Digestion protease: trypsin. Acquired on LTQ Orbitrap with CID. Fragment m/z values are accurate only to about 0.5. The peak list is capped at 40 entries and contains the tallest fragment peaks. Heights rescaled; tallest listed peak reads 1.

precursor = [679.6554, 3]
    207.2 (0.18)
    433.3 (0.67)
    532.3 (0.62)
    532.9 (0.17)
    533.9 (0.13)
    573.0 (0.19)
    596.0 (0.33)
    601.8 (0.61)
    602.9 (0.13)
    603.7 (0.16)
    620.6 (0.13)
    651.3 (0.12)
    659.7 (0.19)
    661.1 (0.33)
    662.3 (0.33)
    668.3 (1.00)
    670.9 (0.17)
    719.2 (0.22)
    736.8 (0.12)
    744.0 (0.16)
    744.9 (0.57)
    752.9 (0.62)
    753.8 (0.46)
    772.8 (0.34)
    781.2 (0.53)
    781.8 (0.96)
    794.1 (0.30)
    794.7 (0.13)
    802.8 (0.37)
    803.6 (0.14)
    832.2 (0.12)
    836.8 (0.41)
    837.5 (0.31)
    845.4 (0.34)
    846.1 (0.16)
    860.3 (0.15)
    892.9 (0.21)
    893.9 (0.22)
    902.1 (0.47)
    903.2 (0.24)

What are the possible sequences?
1) SFLQGWKDENGNEVNSGR [confident]

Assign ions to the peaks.
a2: 207.2
y4: 433.3
y5: 532.3
y11++: 596.0
y16+++: 601.8
b10++: 603.7
y12++: 659.7
y6: 661.1
b6: 719.2
y13++: 752.9
y14++: 781.8
b14++: 802.8
y8: 832.2
y15++: 845.4
b15++: 860.3
y16-H2O++: 892.9
y16++: 902.1

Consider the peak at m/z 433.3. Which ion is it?
The peak at m/z 433.3 is assigned to y4, which represents the last 4 residues (NSGR), charge 1+.

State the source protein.
Ribonucleoside-triphosphate reductase class III catalytic subunit (C8U37_11194, A0A2T5IJN1), residues 413 to 430.

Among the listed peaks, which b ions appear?
b6, b10, b14 and b15.